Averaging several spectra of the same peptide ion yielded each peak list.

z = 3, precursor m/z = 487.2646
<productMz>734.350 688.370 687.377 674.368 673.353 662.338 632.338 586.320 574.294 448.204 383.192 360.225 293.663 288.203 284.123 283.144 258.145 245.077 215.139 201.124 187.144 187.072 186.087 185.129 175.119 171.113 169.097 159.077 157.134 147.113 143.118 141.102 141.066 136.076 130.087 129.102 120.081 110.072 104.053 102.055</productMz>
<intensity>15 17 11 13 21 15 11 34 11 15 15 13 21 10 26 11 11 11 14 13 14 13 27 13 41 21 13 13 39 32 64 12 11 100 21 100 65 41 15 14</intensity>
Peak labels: 147.113 is y1+; 360.225 is y4+; 586.320 is y6+; 293.663 is y6++; 673.353 is y7+; 129.102 is y1-H2O+; 130.087 is y1-NH3+; 201.124 is y2-NH3+; 284.123 is internal PAD; 383.192 is internal PADV; 102.055 is imm(E); 136.076 is imm(Y); 674.368 is y7+ isotope
Candidate: LKPADVYSPEAAAK (90%)
Calculated mass: 1458.7718 Da
Source protein: Aerobic respiration control sensor protein ArcB (arcB, P0AEC3)
Protein positions: 198-211
Organism: Escherichia coli
Order not shown by the fragments: L1-Y7, P9-E10

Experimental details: Source species: Escherichia coli. Fragmentation: HCD.